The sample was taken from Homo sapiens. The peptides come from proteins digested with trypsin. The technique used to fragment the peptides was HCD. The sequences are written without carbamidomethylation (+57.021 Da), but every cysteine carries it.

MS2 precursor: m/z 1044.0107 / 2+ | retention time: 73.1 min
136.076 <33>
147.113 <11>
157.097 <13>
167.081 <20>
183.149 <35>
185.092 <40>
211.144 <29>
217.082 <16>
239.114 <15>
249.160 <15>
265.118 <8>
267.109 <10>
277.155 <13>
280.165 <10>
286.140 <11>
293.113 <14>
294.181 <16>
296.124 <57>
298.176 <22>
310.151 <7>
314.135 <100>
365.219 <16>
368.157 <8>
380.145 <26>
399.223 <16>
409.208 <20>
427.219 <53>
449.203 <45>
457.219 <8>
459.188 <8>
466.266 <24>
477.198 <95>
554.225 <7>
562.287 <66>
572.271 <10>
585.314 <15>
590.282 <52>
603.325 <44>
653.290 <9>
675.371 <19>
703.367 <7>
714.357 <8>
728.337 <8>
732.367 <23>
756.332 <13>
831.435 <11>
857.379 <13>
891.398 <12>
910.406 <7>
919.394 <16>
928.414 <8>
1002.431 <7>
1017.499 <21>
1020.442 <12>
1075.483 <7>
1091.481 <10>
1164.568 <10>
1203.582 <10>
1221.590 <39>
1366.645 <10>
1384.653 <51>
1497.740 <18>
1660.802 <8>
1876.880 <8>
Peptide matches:
- LPSEYIYGFGEVEHTAFK	0.99
Modifications: none | Chemical formula: C99H139N21O29 | Monoisotopic mass: 2086.0048 Da | Explained intensity: 86% | Bonds covered: 15 of 17 | Protein match: Sucrase-isomaltase, intestinal (SI, P14410) | Organism: Homo sapiens | Order taken from the database: L1-P2, G10-E11
Marked peaks: 136.076 Imm-Y | 147.113 y1 | 157.097 int PS-CO | 167.081 int PS-H2O | 183.149 a2 | 185.092 int PS | 211.144 b2 | 217.082 int SE | 239.114 int HT | 265.118 int EY-CO | 267.109 int EH | 277.155 y2-NH3 | 280.165 b3-H2O | 286.140 int GEV | 293.113 int EY | 294.181 y2 | 296.124 int PSE-H2O | 298.176 b3 | 310.151 int HTA | 314.135 int PSE | 365.219 y3 | 368.157 int EHT | 380.145 int SEY | 399.223 a4 | 409.208 b4-H2O | 427.219 b4 | 457.219 int HTAF | 466.266 y4 | 477.198 int PSEY | 562.287 a5 | 572.271 b5-H2O | 585.314 y5-H2O | 590.282 b5 | 603.325 y5 | 675.371 a6 | 703.367 b6 | 714.357 y6-H2O | 732.367 y6 | 831.435 y7 | 1017.499 y9 | 1164.568 y10 | 1203.582 y11-H2O | 1221.590 y11 | 1366.645 y12-H2O | 1384.653 y12 | 1497.740 y13 | 1660.802 y14 | 1876.880 y16